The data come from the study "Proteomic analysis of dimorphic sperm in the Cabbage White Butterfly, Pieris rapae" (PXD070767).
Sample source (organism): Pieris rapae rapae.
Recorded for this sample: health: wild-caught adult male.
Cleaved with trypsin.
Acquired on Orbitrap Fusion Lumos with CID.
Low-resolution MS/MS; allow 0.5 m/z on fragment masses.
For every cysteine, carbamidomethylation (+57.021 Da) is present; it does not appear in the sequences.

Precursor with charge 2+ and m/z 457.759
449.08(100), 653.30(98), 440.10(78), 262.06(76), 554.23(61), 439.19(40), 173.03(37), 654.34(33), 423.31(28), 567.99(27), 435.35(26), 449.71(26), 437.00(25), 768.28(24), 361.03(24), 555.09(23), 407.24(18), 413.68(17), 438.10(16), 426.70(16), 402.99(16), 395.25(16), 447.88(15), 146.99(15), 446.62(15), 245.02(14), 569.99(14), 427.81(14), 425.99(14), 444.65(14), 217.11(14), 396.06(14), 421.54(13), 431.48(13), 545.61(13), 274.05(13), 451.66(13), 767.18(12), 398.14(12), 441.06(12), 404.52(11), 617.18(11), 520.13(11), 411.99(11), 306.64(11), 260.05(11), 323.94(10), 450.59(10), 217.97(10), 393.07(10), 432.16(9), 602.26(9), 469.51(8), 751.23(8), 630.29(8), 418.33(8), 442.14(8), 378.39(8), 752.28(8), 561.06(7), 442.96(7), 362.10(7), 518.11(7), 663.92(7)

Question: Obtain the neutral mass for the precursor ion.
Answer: 913.503 Da [(m/z − 1.00728) × 2].

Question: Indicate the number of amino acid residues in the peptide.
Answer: It contains 7 residues.

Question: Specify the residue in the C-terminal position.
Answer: K = lysine.

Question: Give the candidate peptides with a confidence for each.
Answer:
* FNVFFLK, probability 0.99

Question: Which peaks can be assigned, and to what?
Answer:
449.08: precursor-H2O^2
653.30: y_5
262.06: b_2
554.23: y_4
654.34: y_5 M+1
768.28: b_6
361.03: b_3
555.09: y_4 M+1
407.24: y_3
146.99: y_1
245.02: b_2-NH3
260.05: y_2
362.10: b_3 M+1

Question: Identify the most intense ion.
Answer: That peak, m/z 449.08, is precursor-H2O^2: the whole peptide after loss of water.